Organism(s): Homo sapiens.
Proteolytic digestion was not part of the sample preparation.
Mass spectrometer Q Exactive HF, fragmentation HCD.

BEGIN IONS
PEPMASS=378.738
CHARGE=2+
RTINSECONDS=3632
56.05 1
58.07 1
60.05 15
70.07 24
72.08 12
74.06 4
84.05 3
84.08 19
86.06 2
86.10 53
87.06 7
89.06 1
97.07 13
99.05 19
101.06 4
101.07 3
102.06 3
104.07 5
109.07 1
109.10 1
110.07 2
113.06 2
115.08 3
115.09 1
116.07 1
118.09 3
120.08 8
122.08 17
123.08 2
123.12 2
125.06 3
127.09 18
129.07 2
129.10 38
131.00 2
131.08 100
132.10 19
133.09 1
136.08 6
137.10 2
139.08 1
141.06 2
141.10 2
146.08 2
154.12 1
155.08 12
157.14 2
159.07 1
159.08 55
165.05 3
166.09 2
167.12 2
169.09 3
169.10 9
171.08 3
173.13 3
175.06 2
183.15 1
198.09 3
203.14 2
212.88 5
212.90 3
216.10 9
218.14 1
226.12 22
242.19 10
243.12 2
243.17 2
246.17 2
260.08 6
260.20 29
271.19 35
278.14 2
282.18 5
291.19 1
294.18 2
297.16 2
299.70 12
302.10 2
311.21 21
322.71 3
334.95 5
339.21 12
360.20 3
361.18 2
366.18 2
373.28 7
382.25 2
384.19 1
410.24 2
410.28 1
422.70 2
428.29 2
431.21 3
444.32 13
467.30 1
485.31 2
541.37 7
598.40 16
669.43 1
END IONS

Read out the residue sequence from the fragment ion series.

Precursor m/z 378.738 at 2+ works out to 755.461 Da neutral mass.

y ions read from the C-terminal end; the starting point is water plus a proton (19.018):
y1 132.10: +113.08 = L/I
y2 260.20: +128.10 = K
y3 373.28: +113.08 = L/I
y4 444.32: +71.04 = A
y5 541.37: +97.05 = P
y6 598.40: +57.03 = G
y7 669.43: +71.03 = A
Beyond the last y ion, up to the whole peptide (MH+): 87.04 = S

b ions read from the N-terminal end; the starting point is a proton (1.007):
b2 159.08: +158.07 = maybe A + S, or G + T; order not shown
b3 216.10: +57.02 = G
b5 384.19: +168.09 = maybe A + P; order not shown
Last b ion to MH+ minus water: 354.27 = a stretch of undetermined residues

The peptide assignment is SAGPAIKL, for which the calculated mass is 755.454 Da. The masses do not tell L from I, so that choice is not read from the ladders.

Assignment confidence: confident, 99%
Peaks accounted for:
131.08,a2
159.08,b2
86.10,imm L/I
271.19,y5 2+
260.20,y2
70.07,imm P
226.12,AGP internal
84.08,imm K-NH3
132.10,y1
127.09,GP-CO internal
598.40,y6
60.05,a1
444.32,y4
155.08,GP internal
299.70,y6 2+
339.21,GPAI internal
242.19,y2-H2O
216.10,b3
169.10,PA internal
541.37,y5
373.28,y3
282.18,PAI internal
198.09,b3-H2O
101.07,AG-CO internal
297.16,AGPA internal
129.07,AG internal
243.17,y2-NH3
366.18,b5-H2O
141.10,PA-CO internal
669.43,y7
410.28,PAIK internal
384.19,b5
291.19,y6-NH3 2+